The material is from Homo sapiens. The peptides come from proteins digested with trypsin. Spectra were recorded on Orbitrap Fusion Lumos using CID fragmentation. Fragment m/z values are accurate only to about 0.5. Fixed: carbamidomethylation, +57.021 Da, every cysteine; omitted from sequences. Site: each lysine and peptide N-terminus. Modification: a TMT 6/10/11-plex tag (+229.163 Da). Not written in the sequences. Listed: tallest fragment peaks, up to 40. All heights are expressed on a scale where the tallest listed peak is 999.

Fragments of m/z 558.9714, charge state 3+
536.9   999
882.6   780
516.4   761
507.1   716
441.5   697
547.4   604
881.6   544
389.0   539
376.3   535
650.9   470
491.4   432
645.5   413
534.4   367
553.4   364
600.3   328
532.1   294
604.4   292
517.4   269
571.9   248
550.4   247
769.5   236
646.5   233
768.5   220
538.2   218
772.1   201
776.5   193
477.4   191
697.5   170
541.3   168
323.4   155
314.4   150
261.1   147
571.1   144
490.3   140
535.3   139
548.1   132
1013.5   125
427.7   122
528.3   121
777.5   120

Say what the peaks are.
- 507.1: b6(2+)
- 441.5: b5(2+)
- 881.6: b5
- 376.3: y1
- 534.4: y3
- 553.4: prec-H2O(3+)
- 600.3: b8(2+)
- 768.5: b4
- 776.5: y5-H2O
- 477.4: y2
- 535.3: y3 iso1
- 777.5: y5-H2O iso1

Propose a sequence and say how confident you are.
M(+15.99)FPFIMEGTK (prob. 99%)